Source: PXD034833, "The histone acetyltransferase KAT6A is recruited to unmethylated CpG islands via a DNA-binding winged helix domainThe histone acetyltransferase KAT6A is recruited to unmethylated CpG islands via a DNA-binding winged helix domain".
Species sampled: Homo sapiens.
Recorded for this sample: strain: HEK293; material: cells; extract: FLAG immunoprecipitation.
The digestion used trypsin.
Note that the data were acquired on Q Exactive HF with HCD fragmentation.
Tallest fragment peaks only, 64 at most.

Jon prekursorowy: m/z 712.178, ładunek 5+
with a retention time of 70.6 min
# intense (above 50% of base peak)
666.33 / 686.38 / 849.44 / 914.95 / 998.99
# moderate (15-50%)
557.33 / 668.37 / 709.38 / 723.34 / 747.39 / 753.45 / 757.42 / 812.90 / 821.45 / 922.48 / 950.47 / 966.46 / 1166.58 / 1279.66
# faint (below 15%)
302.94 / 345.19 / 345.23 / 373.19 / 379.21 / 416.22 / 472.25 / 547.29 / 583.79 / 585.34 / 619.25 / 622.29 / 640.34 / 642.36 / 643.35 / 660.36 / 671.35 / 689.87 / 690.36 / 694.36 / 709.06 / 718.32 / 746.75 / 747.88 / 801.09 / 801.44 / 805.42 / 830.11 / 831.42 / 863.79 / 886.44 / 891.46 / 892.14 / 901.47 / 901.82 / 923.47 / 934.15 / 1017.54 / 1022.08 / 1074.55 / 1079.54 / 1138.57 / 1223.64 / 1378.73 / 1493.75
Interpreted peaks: y3 +LGR (345.23); y5 +SD (547.29); y6 +L (660.36); y7 +P (757.42); y7^2 (379.21); y18^3 (642.36); y19^3 +S (671.35); y21^3 +LL (746.75); y22^3 +Y (801.09); y23^3 +S (830.11); b6 (694.36); b8 +ID (922.48); b22^2 (1223.64); b24^3 +PE (891.46); b25^3 +K (934.15); y6-NH3 (643.35); y15-H2O (1493.75); y15-H2O^2 (747.39); y15-NH3^2 (747.88); b10-H2O (1138.57)
Best match: GYGRFLIDFSYLLSKREGQAGSPEKPLSDLGR (prob. 90%)
Explained intensity: 22%; Bond coverage: 13 of 31; Residues whose order the peaks leave open: G1-L6, I7-D8, K15-S22, P23-E24, S28-D29, L30-R32
Probably mixed in: VRTDITYPAGFMDVISIDKTGENFR, charge 4, m/z 712.11; its peaks: b4 (472.25); b5 (585.34); y5 (622.29); b6 (686.38); y6 (723.34); b7 (849.44); y8 (966.46); b9 (1017.54); b10 (1074.55); y9 (1079.54); y10 (1166.58); y11 (1279.66); y12 (1378.73)